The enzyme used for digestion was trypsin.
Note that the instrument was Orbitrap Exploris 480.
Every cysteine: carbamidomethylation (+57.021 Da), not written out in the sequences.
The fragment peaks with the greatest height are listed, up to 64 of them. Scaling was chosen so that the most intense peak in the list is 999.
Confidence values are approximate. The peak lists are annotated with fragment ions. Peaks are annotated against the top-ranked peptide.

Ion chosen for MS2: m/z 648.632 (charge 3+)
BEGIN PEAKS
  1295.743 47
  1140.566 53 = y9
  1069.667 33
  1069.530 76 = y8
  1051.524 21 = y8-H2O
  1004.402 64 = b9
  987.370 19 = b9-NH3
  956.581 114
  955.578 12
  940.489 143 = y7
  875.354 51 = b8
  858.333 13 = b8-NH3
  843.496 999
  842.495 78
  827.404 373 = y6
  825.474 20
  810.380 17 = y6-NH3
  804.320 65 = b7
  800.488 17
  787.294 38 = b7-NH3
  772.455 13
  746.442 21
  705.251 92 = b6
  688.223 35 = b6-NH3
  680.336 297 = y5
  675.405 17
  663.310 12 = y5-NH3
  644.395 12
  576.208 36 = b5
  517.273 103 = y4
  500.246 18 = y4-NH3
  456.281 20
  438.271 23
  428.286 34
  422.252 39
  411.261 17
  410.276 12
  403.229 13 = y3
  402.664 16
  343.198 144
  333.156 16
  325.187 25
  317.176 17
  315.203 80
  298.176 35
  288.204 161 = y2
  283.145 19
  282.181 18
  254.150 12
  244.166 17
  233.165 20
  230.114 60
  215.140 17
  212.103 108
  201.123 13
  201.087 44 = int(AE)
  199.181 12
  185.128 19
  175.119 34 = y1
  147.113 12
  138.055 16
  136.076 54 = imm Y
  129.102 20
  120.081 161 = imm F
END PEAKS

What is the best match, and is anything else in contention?
1. AM[Oxidation]NNEEVAELFYNDLR	0.99

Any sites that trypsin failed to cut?
It has none.

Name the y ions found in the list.
y1, y2, y3, y4, y5, y6, y7, y8 and y9.

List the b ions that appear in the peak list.
b5, b6, b7, b8 and b9.

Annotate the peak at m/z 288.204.
Ion: y2. m/z: 288.204. Corresponds to the last 2 residues (LR), charge 1+.